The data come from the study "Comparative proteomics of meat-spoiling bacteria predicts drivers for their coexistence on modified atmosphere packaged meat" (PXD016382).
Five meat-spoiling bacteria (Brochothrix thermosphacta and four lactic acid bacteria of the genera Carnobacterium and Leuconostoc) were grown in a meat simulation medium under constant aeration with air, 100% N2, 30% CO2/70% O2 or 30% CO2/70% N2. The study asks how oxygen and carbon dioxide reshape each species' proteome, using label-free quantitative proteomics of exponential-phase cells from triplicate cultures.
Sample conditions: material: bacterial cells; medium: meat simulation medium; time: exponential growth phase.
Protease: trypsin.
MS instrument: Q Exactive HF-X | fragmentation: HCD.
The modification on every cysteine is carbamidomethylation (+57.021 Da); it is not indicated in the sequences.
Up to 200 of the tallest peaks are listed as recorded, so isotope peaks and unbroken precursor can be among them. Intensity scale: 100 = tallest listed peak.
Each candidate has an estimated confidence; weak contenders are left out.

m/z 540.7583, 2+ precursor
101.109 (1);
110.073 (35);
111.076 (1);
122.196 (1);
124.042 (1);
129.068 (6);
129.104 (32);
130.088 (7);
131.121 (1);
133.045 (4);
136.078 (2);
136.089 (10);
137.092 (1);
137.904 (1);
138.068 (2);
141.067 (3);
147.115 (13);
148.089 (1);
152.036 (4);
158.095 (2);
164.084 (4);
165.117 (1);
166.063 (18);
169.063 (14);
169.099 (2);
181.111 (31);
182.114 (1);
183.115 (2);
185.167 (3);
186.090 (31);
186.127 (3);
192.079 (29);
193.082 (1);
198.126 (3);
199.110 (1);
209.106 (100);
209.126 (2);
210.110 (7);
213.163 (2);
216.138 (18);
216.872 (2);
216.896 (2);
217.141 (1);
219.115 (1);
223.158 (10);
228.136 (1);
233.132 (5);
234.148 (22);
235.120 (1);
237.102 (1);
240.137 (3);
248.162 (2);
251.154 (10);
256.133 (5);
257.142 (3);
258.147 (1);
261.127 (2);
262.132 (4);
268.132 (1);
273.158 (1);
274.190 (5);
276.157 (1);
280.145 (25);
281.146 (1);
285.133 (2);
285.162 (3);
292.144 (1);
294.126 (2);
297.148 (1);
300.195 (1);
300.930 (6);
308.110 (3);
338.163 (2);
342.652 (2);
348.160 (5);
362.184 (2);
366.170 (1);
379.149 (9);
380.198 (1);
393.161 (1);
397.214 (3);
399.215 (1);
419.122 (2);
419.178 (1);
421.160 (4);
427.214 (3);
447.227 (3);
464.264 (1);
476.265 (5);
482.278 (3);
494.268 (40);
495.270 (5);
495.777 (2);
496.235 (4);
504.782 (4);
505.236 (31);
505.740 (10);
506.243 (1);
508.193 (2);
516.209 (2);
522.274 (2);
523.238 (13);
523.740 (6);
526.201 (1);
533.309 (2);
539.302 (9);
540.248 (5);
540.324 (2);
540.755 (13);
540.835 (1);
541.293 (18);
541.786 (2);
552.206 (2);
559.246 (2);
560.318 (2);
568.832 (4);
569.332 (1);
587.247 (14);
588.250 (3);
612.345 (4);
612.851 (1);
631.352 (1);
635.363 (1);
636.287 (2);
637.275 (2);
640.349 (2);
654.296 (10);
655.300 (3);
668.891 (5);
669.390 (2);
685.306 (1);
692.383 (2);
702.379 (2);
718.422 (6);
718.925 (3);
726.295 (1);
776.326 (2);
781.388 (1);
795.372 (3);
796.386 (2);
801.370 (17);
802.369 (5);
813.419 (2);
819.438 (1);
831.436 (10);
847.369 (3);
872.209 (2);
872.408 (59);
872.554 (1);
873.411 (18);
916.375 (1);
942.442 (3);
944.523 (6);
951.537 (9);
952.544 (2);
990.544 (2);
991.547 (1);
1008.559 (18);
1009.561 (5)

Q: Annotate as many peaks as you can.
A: [(147.115, "y1+ +K"), (234.148, "y2+ +S"), (397.214, "y3+ +Y"), (494.268, "y4+ +P"), (654.296, "y5+ +C"), (801.370, "y6+ +F"), (872.408, "y7+ +A"), (505.236, "y8++ +H"), (209.106, "b2+ +AH"), (280.145, "b3+ +A"), (427.214, "b4+ +F"), (587.247, "b5+ +C"), (294.126, "b5++"), (342.652, "b6++ +P"), (847.369, "b7+ +Y"), (129.104, "y1-H2O+"), (130.088, "y1-NH3+"), (216.138, "y2-H2O+"), (636.287, "y5-H2O+"), (637.275, "y5-NH3+"), (496.235, "y8-H2O++"), (262.132, "b3-H2O+"), (181.111, "a2+"), (540.755, "prec++"), (219.115, "int(AF)"), (233.132, "int(PY-CO)"), (261.127, "int(PY)"), (308.110, "int(FC)"), (348.160, "int(PYS)"), (379.149, "int(AFC)"), (421.160, "int(CPY)"), (508.193, "int(CPYS)"), (516.209, "int(HAFC)"), (101.109, "imm. K"), (110.073, "imm. H"), (133.045, "imm. C(cam)"), (136.078, "imm. Y"), (111.076, "imm. H M+1"), (182.114, "a2+ M+1"), (210.110, "b2+ M+1"), (217.141, "y2-H2O+ M+1"), (281.146, "b3+ M+1"), (495.270, "y4+ M+1"), (505.740, "y8++ M+1"), (506.243, "y8++ M+2"), (588.250, "b5+ M+1"), (655.300, "y5+ M+1"), (802.369, "y6+ M+1"), (873.411, "y7+ M+1")]

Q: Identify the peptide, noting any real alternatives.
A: AHAFCPYSK
Posterior probability: 0.99
Alternatives: none close

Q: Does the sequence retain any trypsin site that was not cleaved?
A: No.

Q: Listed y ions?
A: y1, y2, y3, y4, y5, y6, y7 and y8.

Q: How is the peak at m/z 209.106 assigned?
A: m/z 209.106 is due to b2+, that is, the first 2 residues (AH), charge 1+.